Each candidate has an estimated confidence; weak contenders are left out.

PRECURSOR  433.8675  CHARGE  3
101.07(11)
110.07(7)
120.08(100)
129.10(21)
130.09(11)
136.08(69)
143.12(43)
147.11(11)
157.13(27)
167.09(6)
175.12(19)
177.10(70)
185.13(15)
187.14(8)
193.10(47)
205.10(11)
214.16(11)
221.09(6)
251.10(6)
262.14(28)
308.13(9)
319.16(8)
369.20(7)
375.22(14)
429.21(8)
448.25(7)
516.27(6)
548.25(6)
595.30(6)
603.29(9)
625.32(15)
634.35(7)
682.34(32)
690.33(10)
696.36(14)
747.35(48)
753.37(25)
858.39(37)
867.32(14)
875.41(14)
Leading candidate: GFGYQGSSFH[Carbamidomethyl]R (90%)
Modified residues: carbamidomethylation on H10 | Molecular formula: C58H78N18O17 | Monoisotopic mass: 1298.5792 Da | Mass error: +1.1 ppm | Matched intensity: 59% | Protein match: Peptidyl-prolyl cis-trans isomerase (BJF96_g9547, A0A2J8BQY5) | Neutral mass: 1298.581 Da | Order not fixed by the main ion series: G1-F2, G3-Y4
Peak labels:
101.07(11) (imm(Q))
110.07(7) (imm(H))
120.08(100) (imm(F))
129.10(21) (unassigned)
130.09(11) (unassigned)
136.08(69) (imm(Y))
143.12(43) (unassigned)
147.11(11) (unassigned)
157.13(27) (unassigned)
167.09(6) (unassigned)
175.12(19) (y1)
177.10(70) (a2)
185.13(15) (unassigned)
187.14(8) (unassigned)
193.10(47) (GY-CO internal)
205.10(11) (b2)
214.16(11) (unassigned)
221.09(6) (GY internal)
251.10(6) (unassigned)
262.14(28) (unassigned)
308.13(9) (unassigned)
319.16(8) (unassigned)
369.20(7) (y2)
375.22(14) (unassigned)
429.21(8) (y7-H2O++)
448.25(7) (unassigned)
516.27(6) (y3)
548.25(6) (y9++)
595.30(6) (unassigned)
603.29(9) (y4)
625.32(15) (unassigned)
634.35(7) (unassigned)
682.34(32) (unassigned)
690.33(10) (y5)
696.36(14) (unassigned)
747.35(48) (y6)
753.37(25) (unassigned)
858.39(37) (y7-NH3)
867.32(14) (unassigned)
875.41(14) (y7)

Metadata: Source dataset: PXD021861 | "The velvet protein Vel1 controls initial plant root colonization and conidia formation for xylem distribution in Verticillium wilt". Derived from Verticillium dahliae JR2. The sample: strain: JR2; material: mycelium; medium: potato dextrose medium; time: 72 h growth; extract: GFP-Trap affinity pull-down. Enzyme: trypsin. These spectra were measured on Q Exactive HF. These are deconvoluted peaks, so an ion of higher charge, the precursor included, can appear at its 1+ m/z.